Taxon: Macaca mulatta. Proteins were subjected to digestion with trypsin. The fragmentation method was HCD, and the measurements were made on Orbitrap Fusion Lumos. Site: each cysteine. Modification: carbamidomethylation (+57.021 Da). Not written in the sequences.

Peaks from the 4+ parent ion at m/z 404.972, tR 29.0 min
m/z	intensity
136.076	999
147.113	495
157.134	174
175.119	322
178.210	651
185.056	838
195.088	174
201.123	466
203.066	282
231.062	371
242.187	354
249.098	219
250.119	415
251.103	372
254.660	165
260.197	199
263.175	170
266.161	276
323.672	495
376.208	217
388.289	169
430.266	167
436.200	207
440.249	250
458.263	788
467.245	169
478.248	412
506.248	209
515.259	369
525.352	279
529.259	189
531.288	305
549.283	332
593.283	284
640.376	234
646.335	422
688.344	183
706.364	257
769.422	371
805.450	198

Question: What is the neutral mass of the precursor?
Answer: Multiplying (m/z − 1.00728) by 4 gives a neutral mass of 1615.859 Da.

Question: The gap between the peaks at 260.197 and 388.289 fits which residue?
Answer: The gap amounts to 128.092; the matching residue is lysine (K) at residue mass 128.095.

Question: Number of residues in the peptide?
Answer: 13 residues in total.

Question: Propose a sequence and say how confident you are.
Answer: KLSEINYEDHKLK
Estimated confidence: 99%
Could also be: none

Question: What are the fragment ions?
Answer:
mz,ion
136.076,imm Y
147.113,y1+
242.187,b2+
260.197,y2+
263.175,y4++
376.208,y6-H2O++
388.289,y3+
430.266,a4+
440.249,b4-H2O+
458.263,b4+
515.259,y8-NH3++
525.352,y4+
640.376,y5+
688.344,y11++
769.422,y6+

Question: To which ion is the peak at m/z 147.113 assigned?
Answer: m/z 147.113 = y1+; the last residue (K), charge 1+.

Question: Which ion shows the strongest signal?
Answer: The ion imm Y gives the peak at m/z 136.076; it corresponds to the immonium ion of tyrosine.